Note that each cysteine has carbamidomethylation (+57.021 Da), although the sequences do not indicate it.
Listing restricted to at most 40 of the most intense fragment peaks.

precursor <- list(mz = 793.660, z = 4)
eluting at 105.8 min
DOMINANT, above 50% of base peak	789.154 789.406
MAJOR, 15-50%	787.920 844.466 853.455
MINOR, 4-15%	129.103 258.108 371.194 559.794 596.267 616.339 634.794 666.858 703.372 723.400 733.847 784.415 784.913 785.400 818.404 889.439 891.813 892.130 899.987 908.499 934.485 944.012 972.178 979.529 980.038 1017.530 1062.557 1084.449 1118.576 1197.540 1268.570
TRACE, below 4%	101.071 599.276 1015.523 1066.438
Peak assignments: 101.071 [a1+]; 258.108 [b2+]; 371.194 [b3+]; 559.794 [y10++]; 596.267 [b5-H2O+]; 599.276 [b10-NH3++]; 616.339 [y5+]; 634.794 [b11-NH3++]; 666.858 [y12++]; 703.372 [y6+]; 723.400 [y13++]; 733.847 [b13-H2O++]; 785.400 [b21+++]; 787.920 [y14++]; 789.154 [precursor-H2O++++]; 789.406 [precursor-NH3++++]; 818.404 [y7+]; 844.466 [y15++]; 853.455 [y23+++]; 889.439 [y8+]; 899.987 [y16-NH3++]; 908.499 [y16++]; 934.485 [y25+++]; 944.012 [y17++]; 972.178 [y26+++]; 979.529 [y18++]; 980.038 [y18++ isotope]; 1017.530 [y9+]; 1084.449 [b9-NH3+]; 1118.576 [y10+]; 1197.540 [b10-NH3+]; 1268.570 [b11-NH3+]
Rank 1: QELQDERDSLAAQLEITLTKADSEQLAR
P(correct): 99%
Other contenders: none
Mods: none
Formula: C132H223N39O51
Matched intensity: 90%
Backbone bonds with an ion: 16 of 27
Protein match: Rho-associated protein kinase 2 (ROCK2, O75116)
Neutral mass: 3170.611 Da
Residues the ladder does not order: Q1-E2, Q4-D5, E6-L10, T17-L18, E24-R28

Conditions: The sample was prepared from Homo sapiens. Conditions of this sample: material: cultured breast cancer cells. enzyme=trypsin. These are HCD spectra.